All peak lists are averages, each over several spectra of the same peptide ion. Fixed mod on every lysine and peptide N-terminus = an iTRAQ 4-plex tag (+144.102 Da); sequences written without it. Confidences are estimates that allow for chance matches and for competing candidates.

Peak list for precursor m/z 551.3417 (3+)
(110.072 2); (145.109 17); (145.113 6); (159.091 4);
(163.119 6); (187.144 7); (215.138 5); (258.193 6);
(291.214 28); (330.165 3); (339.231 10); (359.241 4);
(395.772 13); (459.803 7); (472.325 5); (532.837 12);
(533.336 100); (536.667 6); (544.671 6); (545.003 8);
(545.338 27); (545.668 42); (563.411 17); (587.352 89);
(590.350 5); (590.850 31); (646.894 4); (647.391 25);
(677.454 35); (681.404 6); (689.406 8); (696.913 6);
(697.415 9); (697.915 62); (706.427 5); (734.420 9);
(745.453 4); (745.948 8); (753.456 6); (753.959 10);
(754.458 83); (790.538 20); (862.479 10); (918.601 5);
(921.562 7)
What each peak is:
  145.109 intact tag
  187.144 int TL-CO
  215.138 int TL
  258.193 b1
  291.214 y1
  330.165 int TLD
  339.231 y3++
  359.241 b2
  395.772 y4++
  459.803 y5++
  472.325 b3
  533.336 y6++
  545.338 parent-H2O+++
  545.668 parent-NH3+++
  563.411 y2
  587.352 b4
  590.850 y7++
  647.391 y8++
  677.454 y3
  681.404 b9++
  689.406 y9-NH3++
  697.915 y9++
  706.427 a5
  734.420 b5
  790.538 y4
  862.479 b6
  918.601 y5
Possible peptides:
- LTLDFQINKK	99%
Modified residues: only the fixed ones
Elemental formula: C68[13C]9H130N17[15N]3O19
Share of listed intensity explained: 76%
Bonds covered: 9 of 9
Order not shown by the fragments: none

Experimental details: The analysed material came from Plasmodium falciparum. Precursor fragmentation: HCD.